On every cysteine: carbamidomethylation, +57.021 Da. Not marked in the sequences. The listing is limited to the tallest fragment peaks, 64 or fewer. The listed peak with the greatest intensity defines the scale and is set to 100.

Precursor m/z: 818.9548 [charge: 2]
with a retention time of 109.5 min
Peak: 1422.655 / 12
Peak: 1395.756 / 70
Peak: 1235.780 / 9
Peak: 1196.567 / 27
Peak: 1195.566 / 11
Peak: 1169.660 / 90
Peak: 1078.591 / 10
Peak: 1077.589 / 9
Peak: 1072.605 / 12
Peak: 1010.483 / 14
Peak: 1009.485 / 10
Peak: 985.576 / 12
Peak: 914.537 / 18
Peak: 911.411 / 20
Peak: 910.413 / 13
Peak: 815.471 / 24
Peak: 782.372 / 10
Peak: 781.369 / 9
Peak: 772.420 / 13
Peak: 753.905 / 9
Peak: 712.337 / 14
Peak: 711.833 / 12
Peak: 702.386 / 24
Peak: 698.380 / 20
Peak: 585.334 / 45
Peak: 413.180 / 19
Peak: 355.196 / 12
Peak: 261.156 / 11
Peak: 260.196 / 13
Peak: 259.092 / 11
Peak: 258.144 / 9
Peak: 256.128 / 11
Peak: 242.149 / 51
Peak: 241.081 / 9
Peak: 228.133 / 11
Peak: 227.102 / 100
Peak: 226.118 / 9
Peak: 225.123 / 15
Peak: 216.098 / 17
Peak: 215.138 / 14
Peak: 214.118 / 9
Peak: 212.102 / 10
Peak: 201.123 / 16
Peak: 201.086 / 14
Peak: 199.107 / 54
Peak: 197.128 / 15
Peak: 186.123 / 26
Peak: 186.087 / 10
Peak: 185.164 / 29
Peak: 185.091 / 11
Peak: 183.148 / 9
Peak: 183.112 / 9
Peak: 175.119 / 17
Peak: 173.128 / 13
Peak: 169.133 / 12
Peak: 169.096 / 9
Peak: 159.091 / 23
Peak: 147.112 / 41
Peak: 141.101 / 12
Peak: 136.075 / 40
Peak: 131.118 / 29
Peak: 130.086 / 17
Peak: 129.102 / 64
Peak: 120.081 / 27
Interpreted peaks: {"y1": 175.119, "y6": 702.386, "y7": 815.471, "y8": 914.537, "y9": 985.576, "y10": 1072.605, "y11": 1169.660, "y11++": 585.334, "y13": 1395.756, "y13++": 698.380, "b2": 242.149, "b2-NH3": 225.123, "int PSA": 256.128, "int SAV": 258.144, "int PSAV": 355.196}
Peptide: LQPEPSAVLSQLAQR (99%)
Molecular formula: C71H121N21O23
Matched intensity: 32%
Backbone bonds with an ion: 8 of 14
Protein: Ubiquitin associated protein 2b (LOC115581831, A0A671VN86)
Protein positions: 428-442
Organism: Sparus aurata
Likely also present: IVPEWVEYDNEIK [z=2] - y1 147.112, y2 260.196, y6 781.369, y7 910.413, y8 1009.485, y9 1195.566

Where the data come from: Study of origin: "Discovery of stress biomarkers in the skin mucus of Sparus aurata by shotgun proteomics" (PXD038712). Material from Sparus aurata was analysed. The sample: material: skin mucus; treatment: hypoxia. The proteins underwent trypsin digestion. Spectra were acquired on Q Exactive.